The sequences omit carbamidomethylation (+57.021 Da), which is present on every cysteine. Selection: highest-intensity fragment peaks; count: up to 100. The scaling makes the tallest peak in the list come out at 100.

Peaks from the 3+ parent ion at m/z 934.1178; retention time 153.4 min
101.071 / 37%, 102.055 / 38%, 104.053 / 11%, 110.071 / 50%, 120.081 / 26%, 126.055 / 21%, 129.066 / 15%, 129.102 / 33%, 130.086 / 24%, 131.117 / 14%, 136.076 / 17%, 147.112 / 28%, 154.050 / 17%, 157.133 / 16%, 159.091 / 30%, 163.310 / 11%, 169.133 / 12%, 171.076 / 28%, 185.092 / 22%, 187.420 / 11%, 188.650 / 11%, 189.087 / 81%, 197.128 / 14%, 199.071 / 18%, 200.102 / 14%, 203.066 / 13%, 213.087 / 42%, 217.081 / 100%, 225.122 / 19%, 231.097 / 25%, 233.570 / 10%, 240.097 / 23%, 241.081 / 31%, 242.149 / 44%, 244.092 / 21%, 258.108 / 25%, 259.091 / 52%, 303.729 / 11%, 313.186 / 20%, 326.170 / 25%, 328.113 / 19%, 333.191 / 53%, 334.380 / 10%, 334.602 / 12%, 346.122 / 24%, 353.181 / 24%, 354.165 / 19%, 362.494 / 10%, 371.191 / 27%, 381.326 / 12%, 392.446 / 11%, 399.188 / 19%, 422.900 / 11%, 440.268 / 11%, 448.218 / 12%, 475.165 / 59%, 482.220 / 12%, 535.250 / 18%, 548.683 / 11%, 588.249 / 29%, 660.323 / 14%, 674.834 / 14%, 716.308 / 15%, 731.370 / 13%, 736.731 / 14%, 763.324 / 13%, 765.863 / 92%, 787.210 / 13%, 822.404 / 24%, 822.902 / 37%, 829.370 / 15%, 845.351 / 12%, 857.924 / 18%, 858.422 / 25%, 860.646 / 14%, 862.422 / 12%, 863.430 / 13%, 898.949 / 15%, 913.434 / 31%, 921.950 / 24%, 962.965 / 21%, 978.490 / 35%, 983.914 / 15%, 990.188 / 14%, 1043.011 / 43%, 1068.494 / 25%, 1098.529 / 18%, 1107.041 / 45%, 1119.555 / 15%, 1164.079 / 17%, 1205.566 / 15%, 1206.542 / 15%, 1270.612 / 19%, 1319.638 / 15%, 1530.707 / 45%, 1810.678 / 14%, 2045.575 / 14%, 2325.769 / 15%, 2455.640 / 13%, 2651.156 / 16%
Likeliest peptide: SEEEIQEIQALPDIHSYSPVSDWK
Confidence: 99%
Explained intensity: 70% | Backbone bonds with an ion: 16 of 23 | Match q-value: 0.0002 | Protein match: Bm10259, isoform a (Bm10259, A0A0I9N5Z9) | Location: 728-751 | Organism: Brugia malayi | Measured neutral mass: 2799.332 Da | Order not shown by the fragments: S1-E2, P12-H15, S16-S18, P19-V20
Fragment matches:
147.11: y1 +K
333.19: y2 +W
448.22: y3 +D
535.25: y4 +S
731.37: y6 +PV
1068.49: y9 +SYS
1530.71: y13
765.86: y13(2+)
822.40: y14(2+) +L
857.92: y15(2+) +A
921.95: y16(2+) +Q
978.49: y17(2+) +I
1043.01: y18(2+) +E
1107.04: y19(2+) +Q
217.08: b2 +SE
346.12: b3 +E
475.17: b4 +E
588.25: b5 +I
716.31: b6 +Q
845.35: b7 +E
1270.61: b11
129.10: y1-H2O
130.09: y1-NH3
913.43: y16-NH3(2+)
1098.53: y19-NH3(2+)
199.07: b2-H2O
328.11: b3-H2O
189.09: a2
169.13: internal PV-CO
185.09: internal SP
197.13: internal PV
200.10: internal QA
203.07: internal SD
213.09: internal PD
231.10: internal EE-CO
240.10: internal QE-H2O
241.08: internal EE-H2O
242.15: internal IQ
258.11: internal QE
259.09: internal EE
313.19: internal IQA
326.17: internal LPD
353.18: internal EIQ-H2O
371.19: internal EIQ
399.19: internal PVSD
101.07: imm(Q)
102.06: imm(E)
110.07: imm(H)
136.08: imm(Y)
159.09: imm(W)
822.90: y14(2+) iso1
858.42: y15(2+) iso1

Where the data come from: This one is from Brugia malayi. The sample: material: whole worms; time: adult male; treatment: PNGase F deglycosylation in 18O water; extract: total tryptic peptides (no enrichment). Cleaved with trypsin. MS instrument: Q Exactive.